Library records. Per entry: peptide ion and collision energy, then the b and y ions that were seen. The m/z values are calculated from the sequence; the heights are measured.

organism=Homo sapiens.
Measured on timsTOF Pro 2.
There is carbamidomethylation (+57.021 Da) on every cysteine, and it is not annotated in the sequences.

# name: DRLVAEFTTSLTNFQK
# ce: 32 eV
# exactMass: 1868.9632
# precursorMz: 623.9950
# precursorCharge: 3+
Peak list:
684.367 (1000) b6
831.436 (785) b7
798.407 (487) b14^2+
469.751 (398) y8^2+
1120.563 (356) b10
422.240 (343) y3
555.325 (327) b5
750.414 (291) y6
932.484 (267) b8
1186.610 (262) y10
637.330 (241) y5
385.219 (238) b3
837.446 (220) y7
484.288 (215) b4
1039.542 (199) y9
938.494 (196) y8
1233.647 (186) b11
1334.695 (183) b12
536.283 (167) y4
1033.531 (136) b9
416.222 (71) b7^2+
$$$$

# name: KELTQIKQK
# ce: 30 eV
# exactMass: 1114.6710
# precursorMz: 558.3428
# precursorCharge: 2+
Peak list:
403.266 (1000) y3
275.171 (839) y2
600.335 (759) b5
644.409 (693) y5
713.419 (693) b6
745.457 (621) y6
841.514 (613) b7
258.145 (533) b2
969.573 (533) b8
858.541 (496) y7
987.583 (277) y8
$$$$

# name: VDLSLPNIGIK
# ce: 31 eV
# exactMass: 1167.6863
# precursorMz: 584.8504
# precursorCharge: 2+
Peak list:
641.398 (1000) y6
1069.625 (667) y10
739.398 (458) b7
841.514 (261) y8
754.482 (248) y7
528.303 (170) b5
954.598 (157) y9
$$$$

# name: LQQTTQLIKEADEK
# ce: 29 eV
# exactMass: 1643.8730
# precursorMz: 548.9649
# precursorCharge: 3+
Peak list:
276.155 (1000) y2
702.372 (796) y12^2+
638.343 (749) y11^2+
766.402 (596) y13^2+
587.819 (531) y10^2+
370.208 (466) b3
242.150 (411) b2
537.295 (389) y9^2+
685.370 (385) b12^2+
719.357 (360) y6
591.262 (353) y5
832.441 (349) y7
473.266 (334) y8^2+
813.446 (313) b7
471.256 (225) b4
462.219 (204) y4
945.525 (178) y8
592.338 (164) b10^2+
700.362 (142) b6
1174.631 (138) y10
572.304 (120) b5
1275.679 (95) y11
1073.584 (76) y9
$$$$

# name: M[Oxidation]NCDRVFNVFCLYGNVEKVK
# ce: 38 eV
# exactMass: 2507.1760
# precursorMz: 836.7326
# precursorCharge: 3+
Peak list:
525.303 (1000) y9^2+
792.313 (987) b6
468.761 (927) y8^2+
576.750 (927) b9^2+
650.284 (914) b10^2+
396.660 (881) b6^2+
730.299 (821) b11^2+
1124.056 (821) y18^2+
858.943 (814) y14^2+
527.216 (781) b8^2+
716.430 (762) y6
605.318 (695) y10^2+
939.381 (682) b7
773.452 (609) y7
1053.424 (596) b8
1049.599 (576) y9
1209.630 (523) y10
678.853 (503) y11^2+
1132.008 (384) b18^2+
1299.561 (358) b10
602.387 (318) y5
936.515 (318) y8
1152.492 (318) b9
1356.698 (311) y11
785.408 (60) y13^2+
$$$$

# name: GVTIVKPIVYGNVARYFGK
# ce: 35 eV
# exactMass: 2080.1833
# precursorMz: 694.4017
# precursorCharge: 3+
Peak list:
742.406 (1000) y13^2+
806.454 (676) y14^2+
741.404 (652) y6
670.367 (608) y5
855.988 (593) y15^2+
866.001 (574) b16^2+
939.535 (554) b17^2+
1241.725 (529) b12
587.804 (515) y10^2+
637.338 (495) y11^2+
808.529 (495) b8
912.530 (485) y16^2+
371.229 (476) b4
470.297 (451) b5
1273.669 (373) y11
968.046 (353) b18^2+
907.598 (328) b9
963.054 (319) y17^2+
1483.806 (284) y13
506.272 (274) y9^2+
1174.600 (274) y10
840.473 (270) y7
784.470 (260) b15^2+
954.516 (216) y8
1011.537 (201) y9
598.392 (172) b6
1070.661 (93) b10
258.145 (44) b3
$$$$

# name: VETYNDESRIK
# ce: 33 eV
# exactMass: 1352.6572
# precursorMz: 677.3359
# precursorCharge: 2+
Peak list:
229.118 (1000) b2
330.166 (961) b3
632.373 (891) y5
503.330 (844) y4
1207.559 (680) b10
1125.553 (625) y9
861.442 (578) y7
1024.506 (547) y8
747.400 (438) y6
1254.596 (398) y10
1094.475 (234) b9
$$$$

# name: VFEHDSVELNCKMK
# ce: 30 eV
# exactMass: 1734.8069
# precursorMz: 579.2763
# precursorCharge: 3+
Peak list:
511.262 (1000) y8^2+
397.207 (996) y6^2+
715.305 (658) b6
680.322 (650) y5
745.342 (553) y12^2+
793.406 (511) y6
943.416 (496) b8
1021.517 (489) y8
472.211 (466) b8^2+
528.753 (466) b9^2+
814.373 (440) b7
680.821 (428) y11^2+
922.448 (428) y7
1056.500 (421) b9
513.246 (406) b4
566.279 (402) y4
340.665 (391) y5^2+
376.187 (384) b3
358.156 (372) b6^2+
729.838 (368) b12^2+
278.153 (361) y2
247.144 (353) b2
612.292 (353) y10^2+
461.728 (350) y7^2+
1223.576 (342) y10
818.877 (271) y13^2+
795.358 (252) b13^2+
1170.543 (199) b10
628.273 (184) b5
1108.549 (158) y9
406.248 (83) y3
$$$$

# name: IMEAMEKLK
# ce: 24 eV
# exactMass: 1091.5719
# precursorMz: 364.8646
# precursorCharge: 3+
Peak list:
719.412 (1000) y6
517.334 (801) y4
324.691 (527) y5^2+
648.375 (518) y5
388.292 (473) y3
848.455 (413) y7
260.197 (378) y2
417.198 (279) b7^2+
$$$$

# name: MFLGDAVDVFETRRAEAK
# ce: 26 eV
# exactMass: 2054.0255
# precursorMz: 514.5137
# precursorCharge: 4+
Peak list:
832.424 (1000) y15^2+
661.347 (807) y11^2+
803.913 (493) y14^2+
603.833 (411) y10^2+
449.222 (322) b4
746.399 (316) y13^2+
279.116 (313) b2
554.299 (311) y9^2+
710.881 (278) y12^2+
564.249 (253) b5
480.765 (248) y8^2+
888.966 (226) y16^2+
831.480 (153) y7
854.927 (128) b15^2+
$$$$

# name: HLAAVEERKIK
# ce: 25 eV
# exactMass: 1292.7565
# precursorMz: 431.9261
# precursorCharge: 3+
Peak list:
453.743 (1000) b8^2+
451.277 (780) y7^2+
393.224 (769) b4
522.314 (731) y9^2+
574.333 (699) b10^2+
517.791 (602) b9^2+
544.393 (564) y4
578.856 (505) y10^2+
802.478 (473) y6
673.436 (462) y5
337.221 (446) y5^2+
901.547 (360) y7
1043.621 (333) y9
492.293 (328) b5
1034.574 (323) b9
621.336 (285) b6
$$$$